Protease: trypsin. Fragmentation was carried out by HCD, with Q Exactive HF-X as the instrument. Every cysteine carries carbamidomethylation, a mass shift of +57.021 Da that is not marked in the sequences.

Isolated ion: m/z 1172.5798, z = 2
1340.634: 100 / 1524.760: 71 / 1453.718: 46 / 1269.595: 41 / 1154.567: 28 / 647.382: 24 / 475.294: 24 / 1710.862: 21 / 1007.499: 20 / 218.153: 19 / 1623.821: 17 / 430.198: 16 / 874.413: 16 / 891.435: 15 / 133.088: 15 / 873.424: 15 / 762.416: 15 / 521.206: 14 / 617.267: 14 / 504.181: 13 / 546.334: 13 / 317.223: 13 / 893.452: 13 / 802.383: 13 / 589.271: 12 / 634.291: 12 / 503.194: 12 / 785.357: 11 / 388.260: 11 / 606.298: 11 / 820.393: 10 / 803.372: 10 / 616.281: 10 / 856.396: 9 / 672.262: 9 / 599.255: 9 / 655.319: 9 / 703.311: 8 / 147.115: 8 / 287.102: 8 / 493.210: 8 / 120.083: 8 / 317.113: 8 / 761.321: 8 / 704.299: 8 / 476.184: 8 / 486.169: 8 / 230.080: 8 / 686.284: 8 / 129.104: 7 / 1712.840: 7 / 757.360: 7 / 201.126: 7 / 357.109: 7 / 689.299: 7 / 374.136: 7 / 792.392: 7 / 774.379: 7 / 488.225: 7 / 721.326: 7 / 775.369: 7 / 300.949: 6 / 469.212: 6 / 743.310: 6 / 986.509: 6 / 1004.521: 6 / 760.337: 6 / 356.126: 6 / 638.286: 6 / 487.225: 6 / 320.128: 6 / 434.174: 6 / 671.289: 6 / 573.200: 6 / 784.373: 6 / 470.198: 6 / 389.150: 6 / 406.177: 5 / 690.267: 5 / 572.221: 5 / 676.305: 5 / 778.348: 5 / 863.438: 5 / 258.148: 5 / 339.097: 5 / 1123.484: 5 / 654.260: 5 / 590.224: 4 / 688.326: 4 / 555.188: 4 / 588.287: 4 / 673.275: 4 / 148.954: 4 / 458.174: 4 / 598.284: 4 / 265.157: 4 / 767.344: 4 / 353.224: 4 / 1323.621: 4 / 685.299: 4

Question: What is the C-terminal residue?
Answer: It is lysine (K).

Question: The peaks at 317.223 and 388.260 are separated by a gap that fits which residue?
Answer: The interval measures 71.037 and matches alanine (A), residue mass 71.037.

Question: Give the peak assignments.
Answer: {"1340.634": "y(13)", "1524.760": "y(15)", "1453.718": "y(14)", "1269.595": "y(12)", "1154.567": "y(11)", "647.382": "y(7)", "475.294": "y(5)", "1710.862": "y(17)", "1007.499": "y(10)", "218.153": "y(2)", "1623.821": "y(16)", "430.198": "b(4)", "874.413": "b(9)-NH3", "891.435": "b(9)", "873.424": "b(9)-H2O", "762.416": "y(8)", "617.267": "b(6)-NH3", "546.334": "y(6)", "317.223": "y(3)", "893.452": "y(9)", "802.383": "b(8)-H2O", "634.291": "b(6)", "388.260": "y(4)", "606.298": "a(6)", "820.393": "b(8)", "803.372": "b(8)-NH3", "616.281": "b(6)-H2O", "703.311": "b(7)-H2O", "147.115": "y(1)", "287.102": "int NDG", "120.083": "imm F", "317.113": "int SND", "704.299": "b(7)-NH3", "230.080": "int ND", "129.104": "y(1)-H2O", "201.126": "b(2)", "374.136": "int SNDG", "721.326": "b(7)", "469.212": "b(5)-H2O", "986.509": "b(10)-H2O", "1004.521": "b(10)", "487.225": "b(5)", "320.128": "int DGF", "434.174": "int NDGF", "470.198": "b(5)-NH3", "863.438": "a(9)", "258.148": "int SVA"}

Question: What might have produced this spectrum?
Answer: LSNDGFSVAIADFNMDTASAVAK
Confidence: 0.99

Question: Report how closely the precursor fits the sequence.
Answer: The calculated m/z comes out at 1172.5599, for an error of +17.0 ppm.